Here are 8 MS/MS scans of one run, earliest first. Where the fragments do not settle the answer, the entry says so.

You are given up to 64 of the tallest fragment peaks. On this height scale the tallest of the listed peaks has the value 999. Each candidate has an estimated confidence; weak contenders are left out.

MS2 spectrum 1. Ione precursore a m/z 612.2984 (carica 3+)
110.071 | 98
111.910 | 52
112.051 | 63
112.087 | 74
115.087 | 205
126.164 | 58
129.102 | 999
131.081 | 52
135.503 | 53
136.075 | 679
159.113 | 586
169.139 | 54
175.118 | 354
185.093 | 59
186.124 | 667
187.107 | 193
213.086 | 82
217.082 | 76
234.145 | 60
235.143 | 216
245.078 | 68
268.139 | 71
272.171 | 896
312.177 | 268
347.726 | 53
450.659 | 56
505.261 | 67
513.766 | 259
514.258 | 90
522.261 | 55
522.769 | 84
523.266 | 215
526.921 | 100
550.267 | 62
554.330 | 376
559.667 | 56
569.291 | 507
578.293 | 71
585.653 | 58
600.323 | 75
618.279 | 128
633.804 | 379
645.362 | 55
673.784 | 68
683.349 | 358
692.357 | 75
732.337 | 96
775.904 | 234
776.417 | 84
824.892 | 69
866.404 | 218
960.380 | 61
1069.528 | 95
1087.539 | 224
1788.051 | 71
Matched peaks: 175.118 (y1 +R), 272.171 (y2 +P), 618.279 (y11(2+)), 732.337 (y13(2+) +VE), 824.892 (y15(2+) +GK), 550.267 (y15(3+)), 187.107 (b2 +SV), 569.291 (y11-H3PO4(2+)), 683.349 (y13-H3PO4(2+)), 775.904 (y15-H3PO4(2+)), 159.113 (a2), 112.087 (immonium R-NH3)
Sequence: SVGKVEPSSQSPGRS(ph)PR (75%); else SVGKVEPSSQS(ph)PGRSPR (10%)

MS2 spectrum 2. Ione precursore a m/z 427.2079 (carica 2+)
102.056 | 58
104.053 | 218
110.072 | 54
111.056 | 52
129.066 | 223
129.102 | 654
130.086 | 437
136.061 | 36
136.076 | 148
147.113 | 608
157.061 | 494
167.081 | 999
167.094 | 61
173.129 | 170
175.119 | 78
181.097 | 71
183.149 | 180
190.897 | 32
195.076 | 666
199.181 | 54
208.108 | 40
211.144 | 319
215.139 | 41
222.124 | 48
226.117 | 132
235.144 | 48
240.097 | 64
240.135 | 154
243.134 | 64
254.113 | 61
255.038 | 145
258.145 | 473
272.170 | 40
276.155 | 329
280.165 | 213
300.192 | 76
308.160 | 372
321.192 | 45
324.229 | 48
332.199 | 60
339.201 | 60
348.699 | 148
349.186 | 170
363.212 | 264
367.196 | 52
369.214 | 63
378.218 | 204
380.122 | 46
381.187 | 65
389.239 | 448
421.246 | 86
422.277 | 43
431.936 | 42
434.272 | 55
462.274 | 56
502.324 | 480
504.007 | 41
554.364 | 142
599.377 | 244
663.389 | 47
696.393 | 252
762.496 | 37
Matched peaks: 147.113 (y1 +K), 276.155 (y2 +E), 389.239 (y3 +I), 502.324 (y4 +L), 599.377 (y5 +P), 300.192 (y5(2+)), 255.038 (b2 +SS(ph)), 129.102 (y1-H2O), 130.086 (y1-NH3), 258.145 (y2-H2O), 157.061 (b2-H3PO4), 254.113 (b3-H3PO4), 367.196 (b4-H3PO4), 378.218 (parent-H3PO4(2+)), 324.229 (internal-PLI), 102.056 (immonium E)
Sequence: SS(ph)PLIEK (55%); else S(ph)SPLIEK (45%)

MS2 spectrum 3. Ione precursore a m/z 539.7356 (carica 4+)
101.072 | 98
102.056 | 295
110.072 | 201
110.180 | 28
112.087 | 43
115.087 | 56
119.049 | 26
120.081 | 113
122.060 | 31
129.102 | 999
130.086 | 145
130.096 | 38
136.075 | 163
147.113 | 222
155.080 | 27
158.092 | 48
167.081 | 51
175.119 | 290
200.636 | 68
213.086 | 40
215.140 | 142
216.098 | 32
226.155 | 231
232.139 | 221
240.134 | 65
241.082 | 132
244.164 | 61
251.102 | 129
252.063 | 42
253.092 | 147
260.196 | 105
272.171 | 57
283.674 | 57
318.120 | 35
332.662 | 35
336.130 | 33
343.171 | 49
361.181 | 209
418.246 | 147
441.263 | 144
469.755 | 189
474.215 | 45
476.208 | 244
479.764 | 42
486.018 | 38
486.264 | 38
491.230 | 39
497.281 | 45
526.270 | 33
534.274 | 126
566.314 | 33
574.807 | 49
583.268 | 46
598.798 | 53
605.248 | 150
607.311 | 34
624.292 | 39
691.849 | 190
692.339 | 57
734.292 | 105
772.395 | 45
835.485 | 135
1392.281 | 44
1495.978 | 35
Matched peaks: 175.119 (y1 +R), 232.139 (y2 +G), 361.181 (y3 +E), 476.208 (y4 +D), 605.248 (y5 +E), 734.292 (y6 +E), 583.268 (b9(2+)), 158.092 (y1-NH3), 343.171 (y3-H2O), 469.755 (b8-H3PO4(2+)), 534.274 (b9-H3PO4(2+)), 598.798 (b10-H3PO4(2+)), 101.072 (immonium Q), 102.056 (immonium E), 112.087 (immonium R-NH3)
Sequence: KRQLLDS(ph)DEEQEEDEGR (99%)
Molecular formula: C82H135N26O40P
Share of listed intensity explained: 31%

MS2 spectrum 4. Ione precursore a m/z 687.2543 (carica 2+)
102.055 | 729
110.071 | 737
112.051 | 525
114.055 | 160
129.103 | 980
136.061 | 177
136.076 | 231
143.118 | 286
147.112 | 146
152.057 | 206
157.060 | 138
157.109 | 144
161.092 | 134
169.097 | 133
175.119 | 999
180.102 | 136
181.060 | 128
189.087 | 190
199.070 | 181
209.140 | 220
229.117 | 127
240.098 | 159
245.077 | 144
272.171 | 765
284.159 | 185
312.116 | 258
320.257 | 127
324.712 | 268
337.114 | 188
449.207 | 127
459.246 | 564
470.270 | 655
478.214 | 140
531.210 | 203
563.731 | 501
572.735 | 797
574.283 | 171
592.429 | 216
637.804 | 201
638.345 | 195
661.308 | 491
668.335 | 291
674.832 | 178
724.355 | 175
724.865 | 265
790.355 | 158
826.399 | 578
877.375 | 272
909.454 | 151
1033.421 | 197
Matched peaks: 175.119 (y1 +R), 459.246 (y3 +HF), 574.283 (y4 +D), 661.308 (y5 +S), 790.355 (y6 +E), 877.375 (y7 +S), 114.055 (b1 +(ac)-A), 157.109 (y1-H2O), 1033.421 (y9-H3PO4), 312.116 (b3-H3PO4), 102.055 (immonium E), 110.071 (immonium H)
Sequence: (ac)-AES(ph)SSESDHFR (65%); else (ac)-AESS(ph)SESDHFR (35%)

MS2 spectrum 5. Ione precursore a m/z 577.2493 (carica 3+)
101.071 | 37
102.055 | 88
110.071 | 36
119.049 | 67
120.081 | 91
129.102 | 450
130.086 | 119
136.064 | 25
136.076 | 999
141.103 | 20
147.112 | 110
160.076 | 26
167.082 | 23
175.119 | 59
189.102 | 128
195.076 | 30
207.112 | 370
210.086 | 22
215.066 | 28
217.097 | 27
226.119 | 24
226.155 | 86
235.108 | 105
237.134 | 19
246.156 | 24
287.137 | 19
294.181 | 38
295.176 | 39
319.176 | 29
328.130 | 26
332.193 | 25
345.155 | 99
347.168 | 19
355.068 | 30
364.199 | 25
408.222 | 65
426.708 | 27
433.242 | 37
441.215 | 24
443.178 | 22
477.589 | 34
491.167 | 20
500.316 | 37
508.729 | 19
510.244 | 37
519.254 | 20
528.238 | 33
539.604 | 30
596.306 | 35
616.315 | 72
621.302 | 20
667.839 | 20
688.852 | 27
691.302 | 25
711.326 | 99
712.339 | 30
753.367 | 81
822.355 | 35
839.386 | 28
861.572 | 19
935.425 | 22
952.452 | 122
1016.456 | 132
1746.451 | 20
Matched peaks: 147.112 (y1 +K), 294.181 (y2 +F), 441.215 (y3 +M(ox)), 1016.456 (y8), 508.729 (y8(2+)), 621.302 (y10(2+) +PK), 235.108 (b2 +YA), 129.102 (y1-H2O), 130.086 (y1-NH3), 952.452 (y8-CH4SO), 217.097 (b2-H2O), 616.315 (b6-H3PO4), 207.112 (a2), 226.155 (internal-PK), 120.081 (immonium F), 136.076 (immonium Y)
Sequence: YASS(ph)PKPNNSYM(ox)FK (75%); else YAS(ph)SPKPNNSYM(ox)FK (25%)

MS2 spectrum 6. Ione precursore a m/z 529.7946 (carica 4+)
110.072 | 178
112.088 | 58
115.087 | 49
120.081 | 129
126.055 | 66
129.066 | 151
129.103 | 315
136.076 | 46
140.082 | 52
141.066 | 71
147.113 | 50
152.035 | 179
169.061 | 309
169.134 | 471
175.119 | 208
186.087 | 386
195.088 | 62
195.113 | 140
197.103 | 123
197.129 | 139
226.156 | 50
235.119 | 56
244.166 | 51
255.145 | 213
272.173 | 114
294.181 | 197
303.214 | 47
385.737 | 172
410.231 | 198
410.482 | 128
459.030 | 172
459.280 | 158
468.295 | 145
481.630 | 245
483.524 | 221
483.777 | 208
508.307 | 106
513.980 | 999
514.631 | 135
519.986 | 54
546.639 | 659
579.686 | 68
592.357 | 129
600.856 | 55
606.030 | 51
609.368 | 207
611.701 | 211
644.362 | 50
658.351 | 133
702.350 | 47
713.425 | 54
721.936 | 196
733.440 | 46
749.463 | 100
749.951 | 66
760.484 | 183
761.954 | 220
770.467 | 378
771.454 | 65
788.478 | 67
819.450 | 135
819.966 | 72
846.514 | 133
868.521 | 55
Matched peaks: 175.119 (y1 +R), 658.351 (y11(2+)), 819.450 (y14(2+) +PPK), 546.639 (y14(3+)), 644.362 (y17(3+) +PPV), 483.524 (y17(4+)), 186.087 (b2 +GQ), 609.368 (y11-H3PO4(2+)), 721.936 (y13-H3PO4(2+)), 770.467 (y14-H3PO4(2+)), 868.521 (y16-H3PO4(2+)), 169.061 (b2-NH3), 255.145 (a3), 294.181 (internal-PPV), 112.088 (immonium R-NH3), 483.777 (y17(4+) 13C)
Sequence: GQPPVPPKPS(ph)IRPRPGSLR (50%); else GQPPVPPKPSIRPRPGS(ph)LR (35%)

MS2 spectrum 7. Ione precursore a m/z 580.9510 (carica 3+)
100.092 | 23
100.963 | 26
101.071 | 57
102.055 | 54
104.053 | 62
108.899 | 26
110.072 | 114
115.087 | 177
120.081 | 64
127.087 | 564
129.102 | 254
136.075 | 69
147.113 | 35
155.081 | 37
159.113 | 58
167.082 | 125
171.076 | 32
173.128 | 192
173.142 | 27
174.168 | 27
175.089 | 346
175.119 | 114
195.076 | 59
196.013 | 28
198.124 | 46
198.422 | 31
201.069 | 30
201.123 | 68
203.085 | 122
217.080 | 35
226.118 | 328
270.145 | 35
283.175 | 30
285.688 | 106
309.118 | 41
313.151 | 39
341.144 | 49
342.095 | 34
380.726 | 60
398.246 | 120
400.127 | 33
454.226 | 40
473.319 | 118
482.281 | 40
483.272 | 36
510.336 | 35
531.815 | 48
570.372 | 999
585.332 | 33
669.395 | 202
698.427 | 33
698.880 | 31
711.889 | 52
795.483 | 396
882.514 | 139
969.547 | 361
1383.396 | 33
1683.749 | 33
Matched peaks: 175.119 (y1 +R), 473.319 (y4 +GKL), 570.372 (y5 +P), 285.688 (y5(2+)), 698.427 (y6 +Q), 795.483 (y7 +P), 398.246 (y7(2+)), 882.514 (y8 +S), 969.547 (y9 +S), 585.332 (y11(2+) +SI), 203.085 (b2 +AM), 175.089 (a2), 127.087 (internal-PG-CO), 155.081 (internal-PG), 173.128 (internal-SI-CO), 198.124 (internal-PQ-CO), 201.123 (internal-SI), 226.118 (internal-PQ), 283.175 (internal-PGK), 313.151 (internal-SPQ), 101.071 (immonium Q), 104.053 (immonium M)
Sequence: AMS(ph)TTSISSPQPGKLR (45%); else AMST(ph)TSISSPQPGKLR (35%); else AMSTT(ph)SISSPQPGKLR (15%)

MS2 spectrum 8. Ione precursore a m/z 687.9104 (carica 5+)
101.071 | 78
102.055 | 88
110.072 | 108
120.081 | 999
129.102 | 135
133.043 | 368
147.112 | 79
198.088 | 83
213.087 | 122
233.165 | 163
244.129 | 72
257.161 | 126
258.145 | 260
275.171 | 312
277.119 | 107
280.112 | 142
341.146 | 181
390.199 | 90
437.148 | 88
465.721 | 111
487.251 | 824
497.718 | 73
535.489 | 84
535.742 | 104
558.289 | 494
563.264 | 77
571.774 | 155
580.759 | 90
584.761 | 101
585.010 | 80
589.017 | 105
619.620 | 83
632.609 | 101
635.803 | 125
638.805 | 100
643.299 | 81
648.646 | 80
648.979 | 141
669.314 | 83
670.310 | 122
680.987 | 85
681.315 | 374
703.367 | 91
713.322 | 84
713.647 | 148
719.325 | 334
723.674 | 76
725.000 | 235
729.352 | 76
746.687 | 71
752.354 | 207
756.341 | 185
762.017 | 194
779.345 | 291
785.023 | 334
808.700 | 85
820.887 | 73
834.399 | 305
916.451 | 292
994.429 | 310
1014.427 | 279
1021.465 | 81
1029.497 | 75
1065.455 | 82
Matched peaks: 147.112 (y1 +K), 275.171 (y2 +Q), 390.199 (y3 +D), 487.251 (y4 +P), 244.129 (y4(2+)), 558.289 (y5 +A), 834.399 (y7 +FE), 994.429 (y8 +C(cam)), 497.718 (y8(2+)), 1014.427 (b8), 752.354 (b12(2+)), 820.887 (b13(2+) +H), 619.620 (b15(3+) +TD), 643.299 (b16(3+) +A), 1021.465 (b17(2+) +N), 681.315 (b17(3+)), 719.325 (b18(3+) +N), 762.017 (b19(3+) +Q), 129.102 (y1-H2O), 257.161 (y2-H2O), 258.145 (y2-NH3), 669.314 (y6-H2O), 670.310 (y6-NH3), 916.451 (b8-H3PO4), 703.367 (b12-H3PO4(2+)), 1029.497 (b18-H3PO4(2+)), 233.165 (a2), 213.087 (internal-PD), 277.119 (internal-FE), 341.146 (internal-PDQ), 437.148 (internal-C(cam)FE), 101.071 (immonium Q), 102.055 (immonium E), 110.072 (immonium H), 120.081 (immonium F), 133.043 (immonium C(cam))
Sequence: FLS(ph)RSVEDVRPHHTDANNQSAC(cam)FEAPDQK (55%); else FLSRS(ph)VEDVRPHHTDANNQSAC(cam)FEAPDQK (40%)

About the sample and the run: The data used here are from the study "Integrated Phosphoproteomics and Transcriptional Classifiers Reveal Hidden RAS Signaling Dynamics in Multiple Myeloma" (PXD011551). Sample: Homo sapiens. Sample conditions: health: multiple myeloma; strain: AMO-1; extract: phosphopeptide enrichment (Fe3+-IMAC). Proteolysis was carried out with trypsin. Instrument = Q Exactive Plus; fragmentation = HCD.